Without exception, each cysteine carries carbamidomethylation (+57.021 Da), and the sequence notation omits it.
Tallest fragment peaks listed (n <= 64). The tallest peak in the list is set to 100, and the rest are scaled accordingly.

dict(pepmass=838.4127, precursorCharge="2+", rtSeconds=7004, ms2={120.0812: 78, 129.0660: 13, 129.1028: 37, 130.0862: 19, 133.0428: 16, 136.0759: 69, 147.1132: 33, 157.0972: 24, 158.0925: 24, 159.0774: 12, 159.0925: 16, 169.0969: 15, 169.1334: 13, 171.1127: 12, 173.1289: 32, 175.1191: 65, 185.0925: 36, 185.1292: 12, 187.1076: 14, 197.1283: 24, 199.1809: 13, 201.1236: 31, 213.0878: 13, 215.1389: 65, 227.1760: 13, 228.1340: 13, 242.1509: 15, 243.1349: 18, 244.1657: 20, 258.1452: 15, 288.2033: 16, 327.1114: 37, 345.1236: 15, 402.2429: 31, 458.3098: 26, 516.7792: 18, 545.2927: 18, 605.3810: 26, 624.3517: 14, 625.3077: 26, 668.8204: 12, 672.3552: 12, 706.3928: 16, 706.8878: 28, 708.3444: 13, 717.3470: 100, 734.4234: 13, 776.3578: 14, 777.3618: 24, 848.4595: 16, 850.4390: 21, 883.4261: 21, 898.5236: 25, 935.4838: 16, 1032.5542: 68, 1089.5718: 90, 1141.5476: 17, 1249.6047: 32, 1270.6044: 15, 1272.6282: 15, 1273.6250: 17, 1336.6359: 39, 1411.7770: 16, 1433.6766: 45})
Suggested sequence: EIPSCGPSNEFGLIR (prob. 99%)
Monoisotopic mass: 1674.8036 Da; Precursor error: +4.3 ppm; Cleavages seen: 12 of 14; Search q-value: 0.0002; Precursor neutral mass: 1674.811 Da
Explained peaks: 120.08 (immonium F), 133.04 (immonium C(cam)), 157.10 (PS-CO internal), 158.09 (y1-NH3), 171.11 (GL internal), 175.12 (y1), 185.09 (PS internal), 199.18 (LI-CO internal), 215.14 (a2), 227.18 (LI internal), 243.13 (b2), 288.20 (y2), 327.11 (PSC-H2O internal), 345.12 (PSC internal), 458.31 (y4), 516.78 (y9 2+), 545.29 (y10 2+), 605.38 (y5), 625.31 (y11 2+), 668.82 (y12 2+), 708.34 (y13-H2O 2+), 717.35 (y13 2+), 734.42 (y6), 848.46 (y7), 935.48 (y8), 1032.55 (y9), 1089.57 (y10), 1249.60 (y11), 1336.64 (y12), 1433.68 (y13)

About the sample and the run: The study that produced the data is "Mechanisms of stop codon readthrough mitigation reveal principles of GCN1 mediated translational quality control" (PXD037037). Species in the dataset: Caenorhabditis elegans and Homo sapiens. Proteolytic enzyme: trypsin. The mass spectrometer used was Q Exactive HF, with HCD as the fragmentation method.